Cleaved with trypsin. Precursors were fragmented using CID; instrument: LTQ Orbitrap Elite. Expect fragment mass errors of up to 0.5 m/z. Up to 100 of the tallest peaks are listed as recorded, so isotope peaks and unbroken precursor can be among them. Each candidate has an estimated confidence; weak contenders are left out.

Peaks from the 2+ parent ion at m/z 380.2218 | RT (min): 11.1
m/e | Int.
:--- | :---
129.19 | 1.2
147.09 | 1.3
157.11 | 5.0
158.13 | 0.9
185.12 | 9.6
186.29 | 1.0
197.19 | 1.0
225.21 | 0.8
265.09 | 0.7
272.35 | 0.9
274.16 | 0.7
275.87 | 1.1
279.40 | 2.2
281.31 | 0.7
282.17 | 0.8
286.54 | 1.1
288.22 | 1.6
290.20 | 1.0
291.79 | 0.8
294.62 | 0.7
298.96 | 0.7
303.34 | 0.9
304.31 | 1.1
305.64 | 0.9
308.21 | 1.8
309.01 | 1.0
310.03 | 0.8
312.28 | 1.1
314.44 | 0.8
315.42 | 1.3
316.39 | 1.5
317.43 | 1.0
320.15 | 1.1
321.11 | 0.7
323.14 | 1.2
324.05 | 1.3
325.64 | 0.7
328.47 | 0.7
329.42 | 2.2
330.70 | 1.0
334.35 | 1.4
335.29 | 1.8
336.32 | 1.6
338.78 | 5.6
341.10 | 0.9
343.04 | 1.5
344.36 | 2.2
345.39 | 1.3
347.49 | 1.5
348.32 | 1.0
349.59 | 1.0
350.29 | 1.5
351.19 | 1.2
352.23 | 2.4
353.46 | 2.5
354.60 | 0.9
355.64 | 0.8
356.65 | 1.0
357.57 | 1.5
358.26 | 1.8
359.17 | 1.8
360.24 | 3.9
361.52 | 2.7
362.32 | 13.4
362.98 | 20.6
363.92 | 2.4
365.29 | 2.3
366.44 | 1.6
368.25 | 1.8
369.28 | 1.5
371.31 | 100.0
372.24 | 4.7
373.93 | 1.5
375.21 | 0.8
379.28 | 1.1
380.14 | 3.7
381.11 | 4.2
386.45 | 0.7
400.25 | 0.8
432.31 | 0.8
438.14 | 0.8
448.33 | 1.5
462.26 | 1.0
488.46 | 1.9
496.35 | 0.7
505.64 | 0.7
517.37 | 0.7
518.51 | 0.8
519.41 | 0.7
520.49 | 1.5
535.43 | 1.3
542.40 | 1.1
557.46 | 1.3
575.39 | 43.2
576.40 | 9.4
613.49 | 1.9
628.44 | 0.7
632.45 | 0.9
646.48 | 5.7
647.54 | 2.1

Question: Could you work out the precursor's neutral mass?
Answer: 758.429 Da, the result of (m/z minus 1.00728) times 2.

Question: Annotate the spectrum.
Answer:
* 157.11 = a2
* 185.12 = b2
* 360.24 = y4
* 371.31 = precursor-H2O++
* 575.39 = y6
* 576.40 = y6 iso1
* 646.48 = y7
* 647.54 = y7 iso1

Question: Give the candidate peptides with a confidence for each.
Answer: LASQGGVK, 0.95

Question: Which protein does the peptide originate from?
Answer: Tyrosine--tRNA ligase (tyrS, A0AAX3GX54), residues 361 to 368.

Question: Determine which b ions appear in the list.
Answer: b2.

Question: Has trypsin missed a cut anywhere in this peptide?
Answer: No missed cleavages.

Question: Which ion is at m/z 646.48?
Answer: The ion y7 gives the peak at m/z 646.48; it corresponds to the last 7 residues (ASQGGVK), charge 1+.